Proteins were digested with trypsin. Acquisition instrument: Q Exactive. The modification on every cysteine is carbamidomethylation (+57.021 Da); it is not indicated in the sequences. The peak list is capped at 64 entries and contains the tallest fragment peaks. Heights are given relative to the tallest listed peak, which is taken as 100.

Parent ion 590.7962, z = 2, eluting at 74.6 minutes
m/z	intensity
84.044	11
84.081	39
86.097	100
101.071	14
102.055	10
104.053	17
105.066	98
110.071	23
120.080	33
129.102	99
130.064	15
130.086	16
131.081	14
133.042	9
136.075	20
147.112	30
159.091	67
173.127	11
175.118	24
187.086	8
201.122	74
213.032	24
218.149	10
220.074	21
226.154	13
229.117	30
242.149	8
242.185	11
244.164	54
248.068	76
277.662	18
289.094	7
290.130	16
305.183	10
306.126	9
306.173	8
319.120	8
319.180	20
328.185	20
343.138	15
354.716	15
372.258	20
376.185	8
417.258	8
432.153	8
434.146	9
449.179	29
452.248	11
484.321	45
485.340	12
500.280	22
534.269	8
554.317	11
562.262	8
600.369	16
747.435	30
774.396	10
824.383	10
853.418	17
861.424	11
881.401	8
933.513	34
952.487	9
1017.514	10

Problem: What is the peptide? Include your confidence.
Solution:
- SCWFDIKPK (prob. 99%)

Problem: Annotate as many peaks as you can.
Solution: 84.081 = K-NH3 immonium | 86.097 = L/I immonium | 120.080 = F immonium | 129.102 = y1-H2O | 130.086 = y1-NH3 | 133.042 = C(cam) immonium | 147.112 = y1 | 159.091 = W immonium | 220.074 = a2 | 226.154 = y2-H2O | 244.164 = y2 | 248.068 = b2 | 372.258 = y3 | 376.185 = int. FDI | 434.146 = b3 | 449.179 = int. WFD | 485.340 = y4 | 562.262 = int. WFDI | 600.369 = y5 | 747.435 = y6 | 933.513 = y7

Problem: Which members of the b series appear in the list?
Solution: b2 and b3.

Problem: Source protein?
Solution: glutathione transferase (GSTM3, A0A671TME4), residues 44 to 52.

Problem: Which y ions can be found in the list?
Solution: y1, y2, y3, y4, y5, y6 and y7.